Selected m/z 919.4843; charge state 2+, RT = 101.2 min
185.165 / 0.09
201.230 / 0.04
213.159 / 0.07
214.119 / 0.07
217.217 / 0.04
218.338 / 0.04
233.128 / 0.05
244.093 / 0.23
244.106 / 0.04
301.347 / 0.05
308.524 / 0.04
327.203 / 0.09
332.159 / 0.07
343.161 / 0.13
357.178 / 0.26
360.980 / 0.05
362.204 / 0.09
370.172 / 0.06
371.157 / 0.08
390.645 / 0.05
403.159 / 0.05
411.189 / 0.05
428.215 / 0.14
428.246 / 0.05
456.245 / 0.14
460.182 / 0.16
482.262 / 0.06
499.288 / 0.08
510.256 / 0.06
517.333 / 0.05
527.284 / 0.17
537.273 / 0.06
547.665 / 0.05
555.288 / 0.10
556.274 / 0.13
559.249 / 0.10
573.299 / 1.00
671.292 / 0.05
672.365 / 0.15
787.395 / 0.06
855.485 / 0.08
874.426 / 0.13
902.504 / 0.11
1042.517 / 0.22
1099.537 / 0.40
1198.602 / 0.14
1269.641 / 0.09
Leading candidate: IVNELAVGPASDVPNGTGK
Confidence: 0.99
PTMs: none
Molecular formula: C79H132N22O28
Calculated mass: 1836.9581 Da
Mass error: -2.2 ppm
Matched intensity: 70%
From protein: Cytochrome b6-f complex iron-sulfur subunit (petC, Q9F722)
Protein positions: 81-99
Taxon: Chlorobaculum tepidum
Observed mass: 1836.954 Da
Fragment annotation: a2 (185.165); b2 (213.159); internal VN (214.119); internal NE (244.093); b3 (327.203); internal VNE (343.161); internal NEL (357.178); y4 (362.204); internal PNGT (370.172); internal PASD (371.157); internal NELA (428.215); b4 (456.245); y6-H2O (555.288); y6-NH3 (556.274); y6 (573.299); y7 (672.365); y8 (787.395); y9 (874.426); y11 (1042.517); y12 (1099.537); y13 (1198.602); y14 (1269.641)

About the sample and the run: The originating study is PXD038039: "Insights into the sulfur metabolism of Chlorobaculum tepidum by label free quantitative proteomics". Taxonomy: Chlorobaculum tepidum TLS. Experimental condition: material: whole cell lysate; time: 40 hours post incubation. Proteins were proteolysed with trypsin. The spectra were recorded with HCD fragmentation.